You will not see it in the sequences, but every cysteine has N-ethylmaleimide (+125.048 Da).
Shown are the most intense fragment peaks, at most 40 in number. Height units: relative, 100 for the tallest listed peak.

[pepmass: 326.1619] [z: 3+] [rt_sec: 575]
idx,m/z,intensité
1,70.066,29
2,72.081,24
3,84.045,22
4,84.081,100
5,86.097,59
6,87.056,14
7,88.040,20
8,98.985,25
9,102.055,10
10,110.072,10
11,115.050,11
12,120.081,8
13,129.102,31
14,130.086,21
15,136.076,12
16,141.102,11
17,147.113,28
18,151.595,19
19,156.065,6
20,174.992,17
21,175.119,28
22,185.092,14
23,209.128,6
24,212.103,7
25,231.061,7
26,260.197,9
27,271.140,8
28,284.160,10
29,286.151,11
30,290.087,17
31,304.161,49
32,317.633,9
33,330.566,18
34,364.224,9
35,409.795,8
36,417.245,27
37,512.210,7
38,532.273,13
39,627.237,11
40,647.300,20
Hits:
1) SK(+114.04)DDIER: confident
Theoretical neutral mass: 975.4621 Da
Error: +1.8 ppm
Backbone bonds with an ion: 5 of 6
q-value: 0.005
Protein match: Heat shock protein hsp-1 (hsp-1, P09446)
Measured neutral mass: 975.464 Da
Peptide ends: one end was not made by the enzyme
Peak assignments:
| m/z | ion |
|---|---|
| 84.045 | Imm-E-H2O |
| 86.097 | Imm-L/I |
| 88.040 | Imm-D |
| 102.055 | Imm-E |
| 175.119 | y1+ |
| 209.128 | y3++ |
| 286.151 | y2-H2O+ |
| 304.161 | y2+ |
| 417.245 | y3+ |
| 532.273 | y4+ |
| 647.300 | y5+ |

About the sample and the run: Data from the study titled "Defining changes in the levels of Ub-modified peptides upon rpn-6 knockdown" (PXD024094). The sample material stems from Caenorhabditis elegans. Sample details: material: whole worms; genotype: wild type; time: day 5 of adulthood; extract: diGly (K-ε-GG) peptide enrichment; treatment: vector RNAi (control). Peptides were produced with trypsin as the protease. Tandem mass spectra were obtained on Q Exactive HF by means of HCD fragmentation.